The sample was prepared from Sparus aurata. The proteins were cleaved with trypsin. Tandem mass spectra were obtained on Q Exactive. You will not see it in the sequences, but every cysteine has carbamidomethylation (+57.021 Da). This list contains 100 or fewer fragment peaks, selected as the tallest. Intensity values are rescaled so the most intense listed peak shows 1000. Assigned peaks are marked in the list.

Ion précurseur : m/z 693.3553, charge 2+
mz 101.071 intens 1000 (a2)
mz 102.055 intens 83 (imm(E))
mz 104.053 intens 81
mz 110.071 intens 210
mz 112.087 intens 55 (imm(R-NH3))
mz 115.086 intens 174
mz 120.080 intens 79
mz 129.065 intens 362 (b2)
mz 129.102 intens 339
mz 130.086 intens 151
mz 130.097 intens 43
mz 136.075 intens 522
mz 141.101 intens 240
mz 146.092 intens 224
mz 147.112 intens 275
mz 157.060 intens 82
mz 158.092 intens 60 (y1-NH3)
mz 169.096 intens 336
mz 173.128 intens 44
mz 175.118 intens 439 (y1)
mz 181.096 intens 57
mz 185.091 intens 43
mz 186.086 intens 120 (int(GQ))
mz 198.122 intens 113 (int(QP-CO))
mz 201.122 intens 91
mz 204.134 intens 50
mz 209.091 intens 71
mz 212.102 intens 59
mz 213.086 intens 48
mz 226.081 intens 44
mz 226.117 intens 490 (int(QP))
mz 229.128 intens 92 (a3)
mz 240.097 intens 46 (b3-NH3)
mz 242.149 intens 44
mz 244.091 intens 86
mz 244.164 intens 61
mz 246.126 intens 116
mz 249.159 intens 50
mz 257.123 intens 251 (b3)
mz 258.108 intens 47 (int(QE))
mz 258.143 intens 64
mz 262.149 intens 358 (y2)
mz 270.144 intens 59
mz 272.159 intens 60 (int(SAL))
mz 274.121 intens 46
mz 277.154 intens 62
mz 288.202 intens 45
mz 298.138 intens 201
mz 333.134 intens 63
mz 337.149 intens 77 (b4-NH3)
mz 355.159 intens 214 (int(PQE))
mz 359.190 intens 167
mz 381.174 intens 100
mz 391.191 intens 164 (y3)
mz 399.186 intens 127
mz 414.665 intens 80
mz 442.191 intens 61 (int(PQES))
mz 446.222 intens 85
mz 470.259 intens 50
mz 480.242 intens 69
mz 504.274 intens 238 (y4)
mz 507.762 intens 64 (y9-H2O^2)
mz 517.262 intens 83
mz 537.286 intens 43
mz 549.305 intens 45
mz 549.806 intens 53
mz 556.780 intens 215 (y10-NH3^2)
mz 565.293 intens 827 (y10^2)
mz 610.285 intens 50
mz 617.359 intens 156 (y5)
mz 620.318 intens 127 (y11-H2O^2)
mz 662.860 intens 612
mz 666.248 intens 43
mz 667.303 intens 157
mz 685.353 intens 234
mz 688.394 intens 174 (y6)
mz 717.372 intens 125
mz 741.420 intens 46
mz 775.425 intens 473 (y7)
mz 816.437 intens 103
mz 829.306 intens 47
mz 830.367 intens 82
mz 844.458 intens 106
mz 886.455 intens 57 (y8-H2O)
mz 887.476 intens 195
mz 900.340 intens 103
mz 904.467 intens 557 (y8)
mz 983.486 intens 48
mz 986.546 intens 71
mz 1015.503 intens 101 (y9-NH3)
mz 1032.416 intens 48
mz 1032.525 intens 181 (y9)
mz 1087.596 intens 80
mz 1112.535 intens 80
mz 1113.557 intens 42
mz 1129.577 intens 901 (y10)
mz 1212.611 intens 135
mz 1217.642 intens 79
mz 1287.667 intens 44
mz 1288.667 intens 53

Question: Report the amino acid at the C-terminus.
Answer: R, that is, arginine.

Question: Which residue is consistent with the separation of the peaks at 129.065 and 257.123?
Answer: The gap amounts to 128.058; the matching residue is glutamine (Q) at residue mass 128.059.

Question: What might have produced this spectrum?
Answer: AGQPQESALLESR [99%]

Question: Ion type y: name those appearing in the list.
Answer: y1, y2, y3, y4, y5, y6, y7, y8, y9 and y10.

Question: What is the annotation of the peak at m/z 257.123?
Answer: The ion at m/z 257.123 is b3, corresponding to the first 3 residues (AGQ), charge 1+.